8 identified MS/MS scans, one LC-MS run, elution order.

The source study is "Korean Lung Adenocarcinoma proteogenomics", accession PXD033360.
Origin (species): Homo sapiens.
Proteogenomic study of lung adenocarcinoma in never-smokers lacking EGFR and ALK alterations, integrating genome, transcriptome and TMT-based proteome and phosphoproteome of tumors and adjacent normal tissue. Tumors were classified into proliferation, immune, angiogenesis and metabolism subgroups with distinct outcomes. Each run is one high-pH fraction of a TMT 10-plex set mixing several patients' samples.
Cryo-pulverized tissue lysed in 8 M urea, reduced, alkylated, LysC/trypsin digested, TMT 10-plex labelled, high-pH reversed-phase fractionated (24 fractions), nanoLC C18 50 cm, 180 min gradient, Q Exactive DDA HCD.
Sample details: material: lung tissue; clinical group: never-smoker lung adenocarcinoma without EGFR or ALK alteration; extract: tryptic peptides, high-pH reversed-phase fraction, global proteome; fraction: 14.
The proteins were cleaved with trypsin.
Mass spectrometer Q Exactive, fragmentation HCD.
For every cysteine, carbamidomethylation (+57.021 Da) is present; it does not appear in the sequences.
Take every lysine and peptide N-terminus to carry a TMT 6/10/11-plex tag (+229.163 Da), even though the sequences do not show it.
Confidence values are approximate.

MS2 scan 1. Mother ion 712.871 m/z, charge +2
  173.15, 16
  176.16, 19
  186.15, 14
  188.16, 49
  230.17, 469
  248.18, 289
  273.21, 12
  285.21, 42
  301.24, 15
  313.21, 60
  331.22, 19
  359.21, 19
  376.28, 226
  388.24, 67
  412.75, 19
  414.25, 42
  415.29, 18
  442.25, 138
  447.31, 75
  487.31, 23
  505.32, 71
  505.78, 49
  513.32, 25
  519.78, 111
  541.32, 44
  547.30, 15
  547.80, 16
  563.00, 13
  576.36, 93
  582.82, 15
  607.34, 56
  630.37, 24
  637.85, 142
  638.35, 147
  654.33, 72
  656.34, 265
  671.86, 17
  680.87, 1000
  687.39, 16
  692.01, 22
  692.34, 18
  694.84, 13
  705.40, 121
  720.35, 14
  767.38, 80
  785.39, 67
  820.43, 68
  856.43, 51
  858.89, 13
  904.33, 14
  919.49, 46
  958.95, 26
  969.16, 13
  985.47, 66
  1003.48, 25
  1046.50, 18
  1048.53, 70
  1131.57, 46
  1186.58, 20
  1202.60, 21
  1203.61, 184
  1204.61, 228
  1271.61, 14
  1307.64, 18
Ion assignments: y_1 = 376.28, y_2 = 505.32, y_3 = 576.36, y_4 = 705.40, y_5 = 820.43, y_6 = 919.49, y_7 = 1048.53, b_4 = 720.35, y_2-H2O = 487.31, y_4-H2O = 687.39, b_2-CH4SO = 442.25, b_3-CH4SO = 541.32, b_4-CH4SO = 656.34, b_5-CH4SO = 785.39, b_6-CH4SO = 856.43, b_7-CH4SO = 985.47, precursor-CH4SO²⁺ = 680.87, tag ion = 230.17
Possible identities:
1) M[+15.9949]EVDEAEK (0.90)
Molecular formula: C54[13C]8H103N11[15N]2O22S; Explained intensity: 56%; Backbone bonds with an ion: 7 of 7; From protein: 26S proteasome non-ATPase regulatory subunit 1 (PSMD1, Q99460)

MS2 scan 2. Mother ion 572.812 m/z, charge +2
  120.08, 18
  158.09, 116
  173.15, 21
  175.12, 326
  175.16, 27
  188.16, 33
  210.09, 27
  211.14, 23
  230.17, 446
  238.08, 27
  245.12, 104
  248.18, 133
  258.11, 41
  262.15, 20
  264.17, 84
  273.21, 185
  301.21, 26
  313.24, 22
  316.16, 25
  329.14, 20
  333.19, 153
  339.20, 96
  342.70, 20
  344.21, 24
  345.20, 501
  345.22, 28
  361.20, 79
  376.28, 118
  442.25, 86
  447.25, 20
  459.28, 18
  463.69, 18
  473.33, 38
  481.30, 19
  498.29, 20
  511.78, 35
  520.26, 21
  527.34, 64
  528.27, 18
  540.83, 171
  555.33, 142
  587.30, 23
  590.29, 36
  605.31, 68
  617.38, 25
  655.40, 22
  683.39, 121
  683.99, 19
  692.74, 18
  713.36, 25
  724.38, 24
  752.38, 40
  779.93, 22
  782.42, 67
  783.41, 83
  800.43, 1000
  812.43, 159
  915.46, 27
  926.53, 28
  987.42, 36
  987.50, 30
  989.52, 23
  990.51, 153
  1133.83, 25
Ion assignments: y_1 = 175.12, y_2 = 262.15, y_3 = 333.19, y_5 = 590.29, y_7 = 800.43, b_1 = 345.20, b_2 = 442.25, b_3 = 555.33, b_4 = 683.39, b_5 = 812.43, y_1-NH3 = 158.09, y_2-NH3 = 245.12, y_3-NH3 = 316.16, y_7-H2O = 782.42, y_7-NH3 = 783.41, a_3 = 527.34, a_4 = 655.40, internal-PI = 211.14, internal-QE = 258.11, internal-QEA = 329.14, internal-PIQ = 339.20, tag ion = 230.17
Possible identities:
1) DPIQEASR (0.99)
Molecular formula: C45[13C]4H82N13[15N]O17; Explained intensity: 67%; Backbone bonds with an ion: 7 of 7; From protein: FHF complex subunit HOOK-interacting protein 1A (FHIP1A, Q05DH4)

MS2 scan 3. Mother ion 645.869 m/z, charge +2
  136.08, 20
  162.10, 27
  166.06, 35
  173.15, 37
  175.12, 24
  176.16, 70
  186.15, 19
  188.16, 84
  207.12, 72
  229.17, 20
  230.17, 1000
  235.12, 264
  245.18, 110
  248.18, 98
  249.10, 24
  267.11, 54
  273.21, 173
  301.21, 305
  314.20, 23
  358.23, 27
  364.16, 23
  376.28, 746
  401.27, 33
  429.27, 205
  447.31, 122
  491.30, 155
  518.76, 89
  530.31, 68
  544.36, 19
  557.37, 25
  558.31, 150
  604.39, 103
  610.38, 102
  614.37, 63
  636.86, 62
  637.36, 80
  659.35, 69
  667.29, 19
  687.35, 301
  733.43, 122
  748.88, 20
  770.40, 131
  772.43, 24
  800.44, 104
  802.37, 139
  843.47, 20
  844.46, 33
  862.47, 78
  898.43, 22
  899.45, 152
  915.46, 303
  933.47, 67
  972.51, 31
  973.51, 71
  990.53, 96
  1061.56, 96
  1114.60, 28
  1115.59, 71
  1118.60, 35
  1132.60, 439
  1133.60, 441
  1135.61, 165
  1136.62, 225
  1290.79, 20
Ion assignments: y_1 = 376.28, y_2 = 491.30, y_3 = 604.39, y_4 = 733.43, y_5 = 862.47, y_6 = 990.53, b_1 = 301.21, b_2 = 429.27, b_3 = 558.31, b_4 = 687.35, b_5 = 800.44, b_6 = 915.46, y_5-H2O = 844.46, y_6-NH3 = 973.51, b_6-NH3 = 898.43, a_1 = 273.21, a_2 = 401.27, a_3 = 530.31, a_4 = 659.35, a_5 = 772.43, precursor-H2O²⁺ = 636.86, precursor-NH3²⁺ = 637.36, tag ion = 230.17
Possible identities:
1) AQEEIDK (0.99)
Molecular formula: C50[13C]8H97N11[15N]2O19; Explained intensity: 55%; Backbone bonds with an ion: 6 of 6; From protein: Flavin-containing monooxygenase 5 (FMO5, P49326)

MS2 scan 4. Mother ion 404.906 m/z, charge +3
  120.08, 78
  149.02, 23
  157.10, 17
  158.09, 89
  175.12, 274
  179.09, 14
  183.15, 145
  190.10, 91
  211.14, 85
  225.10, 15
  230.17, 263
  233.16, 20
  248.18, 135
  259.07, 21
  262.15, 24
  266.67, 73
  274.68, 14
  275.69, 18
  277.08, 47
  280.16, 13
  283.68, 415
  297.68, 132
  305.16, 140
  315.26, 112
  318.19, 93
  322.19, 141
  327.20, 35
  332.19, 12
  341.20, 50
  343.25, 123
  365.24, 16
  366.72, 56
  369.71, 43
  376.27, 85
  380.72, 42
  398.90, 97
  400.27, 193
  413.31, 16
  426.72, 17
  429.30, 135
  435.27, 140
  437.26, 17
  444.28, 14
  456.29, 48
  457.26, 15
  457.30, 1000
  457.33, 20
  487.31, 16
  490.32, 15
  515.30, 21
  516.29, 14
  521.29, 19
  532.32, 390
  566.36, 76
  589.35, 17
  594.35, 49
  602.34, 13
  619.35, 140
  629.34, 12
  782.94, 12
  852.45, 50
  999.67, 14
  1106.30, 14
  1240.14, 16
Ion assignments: y_1 = 175.12, y_2 = 322.19, y_3 = 435.27, y_4 = 532.32, y_4²⁺ = 266.67, y_5 = 619.35, b_1 = 343.25, b_2 = 400.27, b_3 = 457.30, b_4 = 594.35, b_4²⁺ = 297.68, b_5²⁺ = 341.20, y_1-NH3 = 158.09, y_2-NH3 = 305.16, y_4-NH3 = 515.30, y_6-H2O²⁺ = 369.71, y_8-H2O = 852.45, y_8-H2O²⁺ = 426.72, b_5-H2O²⁺ = 332.19, b_6-H2O²⁺ = 380.72, b_7-H2O²⁺ = 437.26, a_1 = 315.26, a_3 = 429.30, a_4 = 566.36, precursor-H2O³⁺ = 398.90, internal-PI-CO = 183.15, internal-PI = 211.14, internal-HS = 225.10, imm(F) = 120.08, tag ion = 230.17
Possible identities:
1) IGGHSPIFR (0.99)
Molecular formula: C53[13C]4H90N15[15N]O13; Explained intensity: 75%; Backbone bonds with an ion: 8 of 8; From protein: Nuclear factor of activated T-cells, cytoplasmic 4 (NFATC4, Q14934)

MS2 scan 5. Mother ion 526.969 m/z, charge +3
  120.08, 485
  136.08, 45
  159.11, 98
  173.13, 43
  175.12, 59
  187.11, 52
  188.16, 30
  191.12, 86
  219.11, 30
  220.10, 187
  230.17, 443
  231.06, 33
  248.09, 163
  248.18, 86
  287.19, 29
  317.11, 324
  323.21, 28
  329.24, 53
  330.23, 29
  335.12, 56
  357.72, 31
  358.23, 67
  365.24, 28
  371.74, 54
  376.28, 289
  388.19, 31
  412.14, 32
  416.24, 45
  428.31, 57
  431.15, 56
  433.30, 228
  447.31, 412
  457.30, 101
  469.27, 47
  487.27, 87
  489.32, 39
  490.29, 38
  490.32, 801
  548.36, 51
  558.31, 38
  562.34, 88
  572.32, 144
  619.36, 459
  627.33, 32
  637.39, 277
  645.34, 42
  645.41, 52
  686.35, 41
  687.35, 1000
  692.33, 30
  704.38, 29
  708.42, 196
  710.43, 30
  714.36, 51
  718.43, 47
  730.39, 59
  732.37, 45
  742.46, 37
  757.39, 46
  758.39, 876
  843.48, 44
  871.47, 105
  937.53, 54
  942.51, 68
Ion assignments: y_1 = 376.28, y_2 = 433.30, y_3 = 490.32, y_4 = 637.39, y_5 = 708.42, b_1 = 287.19, b_2 = 358.23, b_3 = 457.30, b_4 = 572.32, b_5 = 687.35, b_6 = 758.39, b_7 = 871.47, b_8 = 942.51, a_2 = 330.23, a_6 = 730.39, a_7 = 843.48, internal-AF-CO = 191.12, internal-AF = 219.11, internal-DD = 231.06, imm(F) = 120.08, tag ion = 230.17
Possible identities:
1) GAVDDAIAFGGK (0.99)
Molecular formula: C65[13C]8H117N15[15N]2O21; Explained intensity: 62%; Backbone bonds with an ion: 11 of 11; From protein: Inactive tyrosine-protein kinase PEAK1 (PEAK1, Q9H792)

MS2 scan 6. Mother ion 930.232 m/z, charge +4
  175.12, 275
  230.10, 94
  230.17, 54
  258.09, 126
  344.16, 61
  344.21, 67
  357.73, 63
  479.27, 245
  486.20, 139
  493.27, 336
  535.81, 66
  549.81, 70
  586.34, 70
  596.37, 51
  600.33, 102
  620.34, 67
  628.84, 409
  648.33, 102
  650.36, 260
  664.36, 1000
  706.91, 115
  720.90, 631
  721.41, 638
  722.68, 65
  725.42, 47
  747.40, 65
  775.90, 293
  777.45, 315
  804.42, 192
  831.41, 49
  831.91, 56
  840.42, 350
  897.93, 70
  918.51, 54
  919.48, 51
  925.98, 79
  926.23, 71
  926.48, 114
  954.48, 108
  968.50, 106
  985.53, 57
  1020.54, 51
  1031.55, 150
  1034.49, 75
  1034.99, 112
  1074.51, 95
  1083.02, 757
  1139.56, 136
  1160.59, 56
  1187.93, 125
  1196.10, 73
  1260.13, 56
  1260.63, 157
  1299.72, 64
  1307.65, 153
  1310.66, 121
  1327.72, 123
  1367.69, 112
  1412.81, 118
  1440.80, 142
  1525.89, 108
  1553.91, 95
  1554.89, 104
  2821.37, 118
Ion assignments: y_1 = 175.12, y_6 = 648.33, y_7 = 747.40, y_8 = 804.42, y_10 = 1031.55, y_11 = 1160.59, y_12 = 1307.65, y_14²⁺ = 775.90, y_15²⁺ = 840.42, y_16²⁺ = 897.93, y_17²⁺ = 954.48, y_18²⁺ = 1034.49, y_19²⁺ = 1083.02, y_20²⁺ = 1139.56, y_21²⁺ = 1196.10, y_23²⁺ = 1260.13, y_24²⁺ = 1310.66, b_1 = 344.21, b_6 = 985.53, b_6²⁺ = 493.27, b_7²⁺ = 549.81, b_8²⁺ = 600.33, b_9²⁺ = 628.84, b_10 = 1327.72, b_10²⁺ = 664.36, b_11 = 1440.80, b_11²⁺ = 720.90, b_12²⁺ = 777.45, y_3-NH3 = 344.16, y_15-H2O²⁺ = 831.41, y_15-NH3²⁺ = 831.91, y_19-NH3²⁺ = 1074.51, b_3-NH3 = 596.37, b_4-NH3 = 725.42, b_6-NH3 = 968.50, a_10 = 1299.72, a_11 = 1412.81, precursor-NH3⁴⁺ = 925.98, internal-PC-CO = 230.10, internal-PC = 258.09, internal-PCLD = 486.20, tag ion = 230.17, b_11²⁺+i = 721.41, precursor-NH3⁴⁺+i = 926.23, precursor-NH3⁴⁺+2i = 926.48, y_18²⁺+i = 1034.99, y_23²⁺+i = 1260.63
Possible identities:
1) NIRENEITGALLPCLDESRFENLGVSSLGER (0.99)
Molecular formula: C155[13C]4H262N45[15N]O54S; Explained intensity: 83%; Backbone bonds with an ion: 20 of 30; From protein: Deoxynucleoside triphosphate triphosphohydrolase SAMHD1 (SAMHD1, Q9Y3Z3)

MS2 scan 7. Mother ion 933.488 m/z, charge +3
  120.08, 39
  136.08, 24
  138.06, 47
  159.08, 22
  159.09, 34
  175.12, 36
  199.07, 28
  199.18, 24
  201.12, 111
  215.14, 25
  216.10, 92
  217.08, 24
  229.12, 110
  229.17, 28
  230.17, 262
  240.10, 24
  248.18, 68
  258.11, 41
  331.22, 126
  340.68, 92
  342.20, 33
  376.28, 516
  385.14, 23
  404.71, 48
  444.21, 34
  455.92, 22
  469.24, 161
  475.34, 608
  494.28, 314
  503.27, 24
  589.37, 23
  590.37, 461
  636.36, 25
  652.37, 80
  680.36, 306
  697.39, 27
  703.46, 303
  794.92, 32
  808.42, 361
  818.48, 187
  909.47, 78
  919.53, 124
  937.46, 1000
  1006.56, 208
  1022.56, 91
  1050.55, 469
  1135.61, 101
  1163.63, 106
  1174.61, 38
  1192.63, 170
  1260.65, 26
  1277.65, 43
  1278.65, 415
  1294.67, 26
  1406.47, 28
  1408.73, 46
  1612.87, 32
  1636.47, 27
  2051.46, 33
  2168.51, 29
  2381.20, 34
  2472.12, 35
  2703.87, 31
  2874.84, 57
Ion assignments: y_1 = 376.28, y_2 = 475.34, y_3 = 590.37, y_4 = 703.46, y_5 = 818.48, y_6 = 919.53, y_7 = 1006.56, y_8 = 1135.61, y_9 = 1192.63, b_1 = 331.22, b_2 = 494.28, b_3 = 680.36, b_4 = 808.42, b_5 = 937.46, b_6 = 1050.55, b_7 = 1163.63, b_8 = 1278.65, y_9-H2O = 1174.61, b_8-H2O = 1260.65, a_3 = 652.37, a_5 = 909.47, a_6 = 1022.56, internal-TG = 159.08, internal-ES-H2O = 199.07, internal-ID-CO = 201.12, internal-NT = 216.10, internal-ES = 217.08, internal-ID = 229.12, internal-QE-H2O = 240.10, internal-QE = 258.11, internal-LID = 342.20, internal-DLNT = 444.21, imm(Y) = 136.08, imm(W) = 159.09, tag ion = 230.17
Possible identities:
1) TYWQELIDLNTGESTDIDVK (0.99)
Molecular formula: C119[13C]8H198N26[15N]2O42; Explained intensity: 86%; Backbone bonds with an ion: 17 of 19; From protein: [Pyruvate dehydrogenase [acetyl-transferring]]-phosphatase 1, mitochondrial (PDP1, Q9P0J1)

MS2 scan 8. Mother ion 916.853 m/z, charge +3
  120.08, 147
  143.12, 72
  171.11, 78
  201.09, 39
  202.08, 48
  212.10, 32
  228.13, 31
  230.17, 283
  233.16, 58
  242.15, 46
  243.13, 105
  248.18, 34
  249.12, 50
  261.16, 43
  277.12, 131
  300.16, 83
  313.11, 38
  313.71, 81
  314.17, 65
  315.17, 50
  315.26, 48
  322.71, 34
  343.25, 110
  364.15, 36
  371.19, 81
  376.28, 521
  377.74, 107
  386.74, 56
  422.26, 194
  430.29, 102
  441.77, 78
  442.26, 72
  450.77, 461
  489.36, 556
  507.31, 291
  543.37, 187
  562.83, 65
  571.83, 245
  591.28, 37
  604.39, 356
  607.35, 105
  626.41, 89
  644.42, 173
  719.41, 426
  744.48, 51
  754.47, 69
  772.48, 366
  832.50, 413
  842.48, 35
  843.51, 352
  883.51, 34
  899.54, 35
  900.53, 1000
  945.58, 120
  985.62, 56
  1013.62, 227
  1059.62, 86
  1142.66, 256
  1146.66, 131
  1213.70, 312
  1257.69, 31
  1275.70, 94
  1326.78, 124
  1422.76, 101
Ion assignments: y_1 = 376.28, y_2 = 489.36, y_3 = 604.39, y_4 = 719.41, y_5 = 832.50, y_6 = 945.58, y_7 = 1059.62, y_8 = 1146.66, y_9 = 1275.70, y_10 = 1422.76, b_1 = 343.25, b_2 = 430.29, b_3 = 543.37, b_4 = 644.42, b_5 = 772.48, b_6 = 843.51, b_7 = 900.53, b_8 = 1013.62, b_9 = 1142.66, b_10 = 1213.70, b_11 = 1326.78, y_9-H2O = 1257.69, b_4-H2O = 626.41, b_5-H2O = 754.47, b_7-NH3 = 883.51, a_1 = 315.26, a_5 = 744.48, a_8 = 985.62, internal-GL-CO = 143.12, internal-GL = 171.11, internal-EA = 201.09, internal-SN = 202.08, internal-NL = 228.13, internal-LF-CO = 233.16, internal-AGL = 242.15, internal-LE = 243.13, internal-FE-CO = 249.12, internal-LF = 261.16, internal-FE = 277.12, internal-GLE = 300.16, internal-LEA = 314.17, internal-SNL = 315.17, internal-FES = 364.15, internal-AGLE = 371.19, imm(F) = 120.08, tag ion = 230.17
Possible identities:
1) ISLTQAGLEALFESNLLDDLK (0.99)
Molecular formula: C118[13C]8H208N26[15N]2O39; Explained intensity: 80%; Backbone bonds with an ion: 20 of 20; From protein: 26S proteasome non-ATPase regulatory subunit 5 (PSMD5, Q16401)